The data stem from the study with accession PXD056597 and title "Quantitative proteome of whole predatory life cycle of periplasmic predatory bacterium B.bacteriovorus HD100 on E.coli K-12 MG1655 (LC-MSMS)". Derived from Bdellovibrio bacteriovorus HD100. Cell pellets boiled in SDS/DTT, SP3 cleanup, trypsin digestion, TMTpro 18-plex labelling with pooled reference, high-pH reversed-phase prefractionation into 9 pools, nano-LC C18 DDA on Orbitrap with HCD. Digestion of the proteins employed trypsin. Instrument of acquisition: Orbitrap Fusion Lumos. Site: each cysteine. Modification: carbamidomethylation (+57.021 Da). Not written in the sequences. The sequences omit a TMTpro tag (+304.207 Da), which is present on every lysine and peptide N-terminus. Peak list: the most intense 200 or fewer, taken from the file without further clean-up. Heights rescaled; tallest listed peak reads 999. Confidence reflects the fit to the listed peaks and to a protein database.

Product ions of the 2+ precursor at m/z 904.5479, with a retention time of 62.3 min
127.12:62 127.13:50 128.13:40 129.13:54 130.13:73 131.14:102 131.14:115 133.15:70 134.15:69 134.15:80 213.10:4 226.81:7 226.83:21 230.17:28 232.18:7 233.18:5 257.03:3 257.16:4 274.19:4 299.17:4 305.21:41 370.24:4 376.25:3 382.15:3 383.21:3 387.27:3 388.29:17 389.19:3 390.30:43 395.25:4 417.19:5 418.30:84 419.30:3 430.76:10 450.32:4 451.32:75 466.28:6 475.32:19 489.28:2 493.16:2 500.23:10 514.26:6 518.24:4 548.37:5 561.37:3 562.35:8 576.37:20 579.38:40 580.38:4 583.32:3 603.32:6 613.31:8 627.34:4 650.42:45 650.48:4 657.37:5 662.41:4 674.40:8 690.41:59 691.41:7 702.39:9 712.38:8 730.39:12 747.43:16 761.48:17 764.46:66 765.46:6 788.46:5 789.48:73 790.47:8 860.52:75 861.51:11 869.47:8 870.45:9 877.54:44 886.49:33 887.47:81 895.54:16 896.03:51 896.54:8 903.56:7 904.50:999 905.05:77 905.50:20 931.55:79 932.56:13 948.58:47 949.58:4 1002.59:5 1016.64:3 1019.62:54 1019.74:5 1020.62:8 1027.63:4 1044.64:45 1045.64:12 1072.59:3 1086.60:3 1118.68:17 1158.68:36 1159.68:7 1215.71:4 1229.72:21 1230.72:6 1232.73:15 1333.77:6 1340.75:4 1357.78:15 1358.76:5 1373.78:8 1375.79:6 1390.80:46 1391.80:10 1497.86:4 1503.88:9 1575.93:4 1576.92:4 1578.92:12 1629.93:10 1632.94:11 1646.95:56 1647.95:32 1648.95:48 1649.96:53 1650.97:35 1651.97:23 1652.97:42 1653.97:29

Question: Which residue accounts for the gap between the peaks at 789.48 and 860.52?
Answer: The separation is 71.04, consistent with alanine (A) at residue mass 71.04.

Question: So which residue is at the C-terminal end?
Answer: It is lysine (K).

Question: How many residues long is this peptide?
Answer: 12 residues.

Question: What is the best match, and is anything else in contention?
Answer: IGTNVAALNAQK
Est. probability: 99%

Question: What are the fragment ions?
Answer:
| m/z | ion |
|---|---|
| 451.32 | y1 |
| 579.38 | y2 |
| 650.42 | y3 |
| 764.46 | y4 |
| 877.54 | y5 |
| 948.58 | y6 |
| 1019.62 | y7 |
| 1118.68 | y8 |
| 1232.73 | y9 |
| 1333.77 | y10 |
| 1390.80 | y11 |
| 418.30 | b1 |
| 475.32 | b2 |
| 576.37 | b3 |
| 690.41 | b4 |
| 789.48 | b5 |
| 860.52 | b6 |
| 931.55 | b7 |
| 1044.64 | b8 |
| 1158.68 | b9 |
| 1229.72 | b10 |
| 1357.78 | b11 |
| 561.37 | y2-H2O |
| 562.35 | y2-NH3 |
| 747.43 | y4-NH3 |
| 466.28 | y6-NH3++ |
| 1002.59 | y7-NH3 |
| 1215.71 | y9-NH3 |
| 1373.78 | y11-NH3 |
| 1340.75 | b11-NH3 |
| 390.30 | a1 |
| 548.37 | a3 |
| 662.41 | a4 |
| 761.48 | a5 |
| 903.56 | a7 |
| 1016.64 | a8 |
| 895.54 | parent-H2O++ |
| 896.03 | parent-NH3++ |
| 299.17 | internal ALN |
| 305.21 | tag ion |
| 127.12 | reporter |
| 127.13 | reporter |
| 128.13 | reporter |
| 129.13 | reporter |
| 130.13 | reporter |
| 131.14 | reporter |
| 131.14 | reporter |
| 133.15 | reporter |
| 134.15 | reporter |
| 134.15 | reporter |
| 419.30 | b1 isotope |
| 580.38 | y2 isotope |
| 765.46 | y4 isotope |
| 896.54 | parent-NH3++ isotope |
| 932.56 | b7 isotope |
| 949.58 | y6 isotope |
| 1020.62 | y7 isotope |
| 1045.64 | b8 isotope |
| 1159.68 | b9 isotope |
| 1230.72 | b10 isotope |
| 1391.80 | y11 isotope |

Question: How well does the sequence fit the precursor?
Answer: The calculated m/z equals 904.5479; accordingly, the error equals 0.0 ppm.

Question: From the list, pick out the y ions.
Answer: y1, y2, y3, y4, y5, y6, y7, y8, y9, y10 and y11.